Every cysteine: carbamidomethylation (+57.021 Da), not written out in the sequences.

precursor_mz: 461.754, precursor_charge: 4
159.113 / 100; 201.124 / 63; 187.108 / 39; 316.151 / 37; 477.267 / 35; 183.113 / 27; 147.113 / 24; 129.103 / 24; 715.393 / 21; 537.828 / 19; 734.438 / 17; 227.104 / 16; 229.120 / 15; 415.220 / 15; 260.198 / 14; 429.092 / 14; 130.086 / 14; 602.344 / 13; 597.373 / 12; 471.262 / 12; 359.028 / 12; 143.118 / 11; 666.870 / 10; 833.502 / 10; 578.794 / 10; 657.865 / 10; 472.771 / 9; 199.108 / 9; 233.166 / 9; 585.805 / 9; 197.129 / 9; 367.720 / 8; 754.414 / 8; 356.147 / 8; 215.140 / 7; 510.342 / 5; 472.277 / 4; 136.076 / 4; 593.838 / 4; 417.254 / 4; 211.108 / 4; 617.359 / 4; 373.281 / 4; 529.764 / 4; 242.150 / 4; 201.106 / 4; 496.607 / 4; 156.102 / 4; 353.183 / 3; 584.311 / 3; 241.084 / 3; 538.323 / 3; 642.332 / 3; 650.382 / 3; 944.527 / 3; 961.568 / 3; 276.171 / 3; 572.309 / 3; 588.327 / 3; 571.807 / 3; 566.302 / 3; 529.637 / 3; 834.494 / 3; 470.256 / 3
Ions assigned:
147.113  y1
260.198  y2
373.281  y3
510.342  y4
597.373  y5
734.438  y6
367.720  y6^2
833.502  y7
417.254  y7^2
961.568  y8
537.828  y9^2
602.344  y10^2
666.870  y11^2
715.393  y12^2
477.267  y12^3
187.108  b2
316.151  b3
415.220  b4
129.103  y1-18
130.086  y1-17
944.527  y8-17
472.277  y8-18^2
472.771  y8-17^2
593.838  y10-17^2
657.865  y11-18^2
159.113  a2
197.129  internal VP
199.108  internal PE-28
201.124  internal VE-28
211.108  internal VE-18
227.104  internal PE
229.120  internal VE
242.150  internal LQ
356.147  internal PEE
Leading candidate: SVEVPEELQVHSHLLK
Assignment confidence: very strong, 99%
Molecular formula: C82H134N22O26; Cleavages seen: 14 of 15; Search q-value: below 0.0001; Source protein: 2-oxoadipate dehydrogenase complex component E1 (Dhtkd1, A2ATU0); Taxon: Mus musculus; Residues the ladder does not order: S1-V2

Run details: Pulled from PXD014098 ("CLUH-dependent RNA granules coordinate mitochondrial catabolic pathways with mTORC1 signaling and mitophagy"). The biological material was derived from Mus musculus. Protease: trypsin. Note that the data were acquired on Q Exactive with HCD fragmentation.